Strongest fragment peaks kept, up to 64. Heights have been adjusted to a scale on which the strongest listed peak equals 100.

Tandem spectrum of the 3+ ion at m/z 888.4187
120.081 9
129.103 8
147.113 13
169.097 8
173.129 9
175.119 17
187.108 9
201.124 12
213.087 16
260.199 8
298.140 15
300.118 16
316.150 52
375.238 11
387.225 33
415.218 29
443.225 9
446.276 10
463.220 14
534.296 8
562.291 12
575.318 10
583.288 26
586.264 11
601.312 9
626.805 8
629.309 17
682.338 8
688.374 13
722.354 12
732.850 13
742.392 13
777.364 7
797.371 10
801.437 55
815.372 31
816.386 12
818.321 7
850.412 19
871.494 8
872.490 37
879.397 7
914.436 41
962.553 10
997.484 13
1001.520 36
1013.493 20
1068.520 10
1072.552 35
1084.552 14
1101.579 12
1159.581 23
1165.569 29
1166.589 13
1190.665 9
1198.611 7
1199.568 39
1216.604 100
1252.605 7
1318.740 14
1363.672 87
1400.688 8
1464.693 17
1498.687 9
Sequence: DHYGITQVVADPDSPAFQM[Oxidation]AETVR 99%
Modified residues: oxidation on M19; Elemental formula: C115H175N31O40S; Calculated monoisotopic mass: 2662.2333 Da; Mass error: +0.4 ppm; Cleavages seen: 14 of 23; Residues the ladder does not order: D1-I5, T6-Q7, V9-A10, P12-D13, A20-E21, T22-V23
Explained peaks:
  175.12 y1
  375.24 y3
  575.32 y5
  722.35 y6
  850.41 y7
  997.48 y8
  1068.52 y9
  1165.57 y10
  583.29 y10++
  1252.61 y11
  626.81 y11++
  1464.69 y13
  732.85 y13++
  586.26 b5
  815.37 b7
  914.44 b8
  1084.55 b10
  1199.57 b11
  1498.69 b14
  1101.58 y10-CH4SO
  1400.69 y13-CH4SO
  797.37 b7-H2O
  300.12 PDS internal
  120.08 imm F

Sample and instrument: Peptides were generated by digestion with trypsin. For these measurements the instrument was Orbitrap Exploris 480 and fragmentation was done by HCD.